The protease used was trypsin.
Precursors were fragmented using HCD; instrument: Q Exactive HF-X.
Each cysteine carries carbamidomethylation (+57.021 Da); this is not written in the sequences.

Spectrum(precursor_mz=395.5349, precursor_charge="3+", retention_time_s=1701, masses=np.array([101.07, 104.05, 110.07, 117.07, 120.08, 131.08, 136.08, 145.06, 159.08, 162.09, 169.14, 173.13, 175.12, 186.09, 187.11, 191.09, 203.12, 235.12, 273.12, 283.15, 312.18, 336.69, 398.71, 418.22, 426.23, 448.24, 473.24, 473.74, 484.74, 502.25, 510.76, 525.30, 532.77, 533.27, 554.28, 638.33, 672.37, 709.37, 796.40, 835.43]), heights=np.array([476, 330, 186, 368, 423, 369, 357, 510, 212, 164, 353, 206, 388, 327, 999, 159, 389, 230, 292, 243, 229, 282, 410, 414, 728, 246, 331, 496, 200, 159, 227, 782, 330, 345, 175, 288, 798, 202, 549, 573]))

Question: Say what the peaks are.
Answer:
imm M	104.05
a(2)	131.08
imm Y	136.08
b(2)	159.08
y(1)	175.12
y(7)^2	398.71
y(8)^2	448.24
y(5)	638.33
y(6)	709.37
y(7)	796.40

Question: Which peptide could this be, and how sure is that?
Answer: ASMVSAGDYKR
Match probability: 0.99